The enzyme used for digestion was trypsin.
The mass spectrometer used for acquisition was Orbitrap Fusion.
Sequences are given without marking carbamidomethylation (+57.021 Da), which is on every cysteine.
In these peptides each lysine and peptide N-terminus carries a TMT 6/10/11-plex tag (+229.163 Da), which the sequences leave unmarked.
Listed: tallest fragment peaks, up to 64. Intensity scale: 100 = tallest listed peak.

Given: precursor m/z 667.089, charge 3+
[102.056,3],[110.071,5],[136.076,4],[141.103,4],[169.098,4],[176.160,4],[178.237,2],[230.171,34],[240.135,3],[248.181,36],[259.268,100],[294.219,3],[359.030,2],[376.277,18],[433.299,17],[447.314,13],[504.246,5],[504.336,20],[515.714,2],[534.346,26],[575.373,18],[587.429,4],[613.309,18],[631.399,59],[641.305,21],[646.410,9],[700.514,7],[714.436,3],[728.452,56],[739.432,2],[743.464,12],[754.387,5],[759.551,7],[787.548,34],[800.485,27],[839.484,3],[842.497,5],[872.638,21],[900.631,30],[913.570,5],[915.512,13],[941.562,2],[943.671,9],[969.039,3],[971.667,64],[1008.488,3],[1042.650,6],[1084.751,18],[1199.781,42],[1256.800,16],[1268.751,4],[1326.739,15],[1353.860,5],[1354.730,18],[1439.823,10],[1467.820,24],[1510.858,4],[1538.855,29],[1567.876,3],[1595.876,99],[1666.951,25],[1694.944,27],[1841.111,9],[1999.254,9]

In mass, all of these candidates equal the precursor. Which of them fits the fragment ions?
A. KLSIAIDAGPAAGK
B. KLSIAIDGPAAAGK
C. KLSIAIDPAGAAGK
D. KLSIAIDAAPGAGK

B: KLSIAIDGPAAAGK.

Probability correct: 99%
Peak labels:
230.171  cleaved tag
240.135  int PAA
294.219  b1^2
376.277  y1
433.299  y2
504.336  y3
575.373  y4
587.429  b1
646.410  y5
700.514  b2
743.464  y6
759.551  a3
787.548  b3
800.485  y7
872.638  a4
900.631  b4
915.512  y8
943.671  a5
971.667  b5
1084.751  b6
1199.781  b7
1256.800  b8
1353.860  b9
1999.254  prec